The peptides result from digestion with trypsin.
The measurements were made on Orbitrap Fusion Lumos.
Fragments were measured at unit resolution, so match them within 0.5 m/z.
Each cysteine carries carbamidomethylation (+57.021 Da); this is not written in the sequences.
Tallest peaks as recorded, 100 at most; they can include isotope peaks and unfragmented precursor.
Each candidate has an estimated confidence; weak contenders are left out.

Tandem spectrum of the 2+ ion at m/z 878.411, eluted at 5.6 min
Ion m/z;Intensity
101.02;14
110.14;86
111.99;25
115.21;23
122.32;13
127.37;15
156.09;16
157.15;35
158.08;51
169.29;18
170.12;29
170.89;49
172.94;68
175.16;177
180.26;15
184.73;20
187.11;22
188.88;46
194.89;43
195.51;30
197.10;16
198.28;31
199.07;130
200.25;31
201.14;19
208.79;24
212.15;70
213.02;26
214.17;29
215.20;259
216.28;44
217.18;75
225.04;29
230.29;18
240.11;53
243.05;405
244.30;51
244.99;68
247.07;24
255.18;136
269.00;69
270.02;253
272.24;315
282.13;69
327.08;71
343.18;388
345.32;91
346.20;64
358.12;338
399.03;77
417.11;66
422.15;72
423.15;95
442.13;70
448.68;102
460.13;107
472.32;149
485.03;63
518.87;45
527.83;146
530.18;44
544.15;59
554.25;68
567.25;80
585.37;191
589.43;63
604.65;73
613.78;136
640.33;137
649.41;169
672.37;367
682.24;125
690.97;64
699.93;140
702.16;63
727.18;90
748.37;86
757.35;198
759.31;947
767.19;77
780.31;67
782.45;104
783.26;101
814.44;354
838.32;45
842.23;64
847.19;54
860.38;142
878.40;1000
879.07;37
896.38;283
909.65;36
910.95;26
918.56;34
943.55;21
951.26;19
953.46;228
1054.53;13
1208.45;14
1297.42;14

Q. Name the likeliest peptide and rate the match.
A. LEDTAGDTGHSSLEAPR
Posterior probability: 99%
Close rivals: nothing close

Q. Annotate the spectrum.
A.
* 110.14 = H immonium
* 157.15 = y1-H2O
* 158.08 = y1-NH3
* 175.16 = y1
* 215.20 = a2
* 225.04 = b2-H2O
* 243.05 = b2
* 255.18 = y2-NH3
* 272.24 = y2
* 343.18 = y3
* 358.12 = b3
* 448.68 = y8^2
* 472.32 = y4
* 527.83 = y10^2
* 530.18 = b5
* 567.25 = y5-H2O
* 585.37 = y5
* 613.78 = y12^2
* 640.33 = y13-H2O^2
* 649.41 = y13^2
* 672.37 = y6
* 699.93 = y14^2
* 702.16 = b7
* 748.37 = y15-H2O^2
* 757.35 = y15^2
* 759.31 = y7
* 860.38 = b9
* 896.38 = y8
* 953.46 = y9
* 1054.53 = y10

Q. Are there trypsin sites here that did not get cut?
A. No site was missed.

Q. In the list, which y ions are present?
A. y1, y2, y3, y4, y5, y6, y7, y8, y9, y10, y12, y13, y14 and y15.

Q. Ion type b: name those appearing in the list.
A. b2, b3, b5, b7 and b9.

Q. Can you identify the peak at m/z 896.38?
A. At m/z 896.38 the ion is y8, which denotes the last 8 residues (HSSLEAPR), charge 1+.